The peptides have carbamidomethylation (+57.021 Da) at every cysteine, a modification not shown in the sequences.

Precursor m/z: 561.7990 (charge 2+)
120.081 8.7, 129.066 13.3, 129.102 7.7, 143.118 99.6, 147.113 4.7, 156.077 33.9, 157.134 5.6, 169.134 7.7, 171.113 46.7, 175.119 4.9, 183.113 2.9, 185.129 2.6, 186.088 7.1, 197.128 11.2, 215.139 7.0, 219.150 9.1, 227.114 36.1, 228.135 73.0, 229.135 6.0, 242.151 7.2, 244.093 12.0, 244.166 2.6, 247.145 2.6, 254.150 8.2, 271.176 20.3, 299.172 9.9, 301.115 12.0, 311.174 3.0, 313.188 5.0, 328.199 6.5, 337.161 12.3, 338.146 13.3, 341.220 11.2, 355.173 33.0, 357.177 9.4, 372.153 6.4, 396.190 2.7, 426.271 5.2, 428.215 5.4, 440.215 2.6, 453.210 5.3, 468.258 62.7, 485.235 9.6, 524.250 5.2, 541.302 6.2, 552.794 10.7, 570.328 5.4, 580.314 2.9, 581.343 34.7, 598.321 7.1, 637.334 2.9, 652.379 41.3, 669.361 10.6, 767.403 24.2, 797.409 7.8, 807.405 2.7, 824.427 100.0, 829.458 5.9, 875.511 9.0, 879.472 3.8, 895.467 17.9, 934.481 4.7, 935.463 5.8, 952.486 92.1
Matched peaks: 156.077 = y1 +H | 227.114 = y2 +A | 355.173 = y3 +Q | 468.258 = y4 +L | 581.343 = y5 +L | 652.379 = y6 +A | 767.403 = y7 +D | 824.427 = y8 +G | 895.467 = y9 +A | 952.486 = y10 +G | 171.113 = b2 +GL | 228.135 = b3 +G | 299.172 = b4 +A | 337.161 = y3-H2O | 338.146 = y3-NH3 | 807.405 = y8-NH3 | 934.481 = y10-H2O | 935.463 = y10-NH3 | 453.210 = b6-H2O | 524.250 = b7-H2O | 637.334 = b8-H2O | 143.118 = a2 | 271.176 = a4 | 552.794 = prec-H2O^2 | 129.066 = int GA | 157.134 = int AL-CO | 185.129 = int AL | 186.088 = int GAG | 242.151 = int LQ | 244.093 = int AGD | 301.115 = int GAGD | 313.188 = int LQA | 357.177 = int GDAL | 426.271 = int ALLQ
Proposed peptides:
#1 GLGAGDALLQAH (99%)
Modifications: none | Calculated monoisotopic mass: 1121.5829 Da | Precursor error: +0.5 ppm | Backbone bonds with an ion: 10 of 11 | Protein: Aminopeptidase W07G4.4 (LOC113506144, A0A7E5WVD4) | Residues: 434-445 | Observed mass: 1121.583 Da | Peptide ends: one end was not made by the enzyme | Residues the ladder does not order: G1-L2

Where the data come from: Species listed for the study: Spodoptera frugiperda and Trichoplusia ni. The sample: strain: High Five; material: cells; extract: tryptic peptides, high pH reversed-phase prefractionated; method: MaxQuant Andromeda peak list, HCD FTMS. Protease: trypsin. Multiply charged fragments may be listed at their singly charged m/z, since the data were charge-deconvoluted.